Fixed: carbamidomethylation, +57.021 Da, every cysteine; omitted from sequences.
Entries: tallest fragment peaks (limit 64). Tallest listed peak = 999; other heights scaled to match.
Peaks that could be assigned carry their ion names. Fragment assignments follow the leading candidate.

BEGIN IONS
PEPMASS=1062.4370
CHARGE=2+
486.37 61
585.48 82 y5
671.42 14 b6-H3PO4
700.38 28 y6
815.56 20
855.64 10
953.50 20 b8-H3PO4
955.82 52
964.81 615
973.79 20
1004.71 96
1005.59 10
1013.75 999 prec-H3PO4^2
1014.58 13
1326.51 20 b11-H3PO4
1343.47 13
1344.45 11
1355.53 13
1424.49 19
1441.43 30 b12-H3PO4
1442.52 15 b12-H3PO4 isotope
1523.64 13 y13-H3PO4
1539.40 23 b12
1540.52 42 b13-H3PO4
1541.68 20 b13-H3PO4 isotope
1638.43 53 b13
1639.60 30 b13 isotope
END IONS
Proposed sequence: RFAQVS(ph)S(ph)DEEDDVPITR - very likely
PTMs: phosphorylation on S6 and phosphorylation on S7 | Formula: C82H132N24O38P2 | Theoretical neutral mass: 2122.8610 Da | Error: -0.7 ppm | Intensity explained: 59% | Backbone bonds with an ion: 3 of 16 | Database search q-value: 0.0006 | Stretches of unproven order: R1-D11, P14-R17

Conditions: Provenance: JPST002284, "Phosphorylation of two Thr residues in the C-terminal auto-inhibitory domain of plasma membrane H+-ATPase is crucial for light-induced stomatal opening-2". The sample comes from Arabidopsis thaliana. Guard cell protoplasts, TCA precipitation, urea lysis, reduction/alkylation, Lys-C/trypsin digestion, HAMMOC titania phosphopeptide enrichment, nanoLC C18 (80 min gradient), LTQ-Orbitrap DDA. Digestion protease: trypsin. Acquisition instrument: LTQ Orbitrap. Fragment tolerance: 0.5 m/z.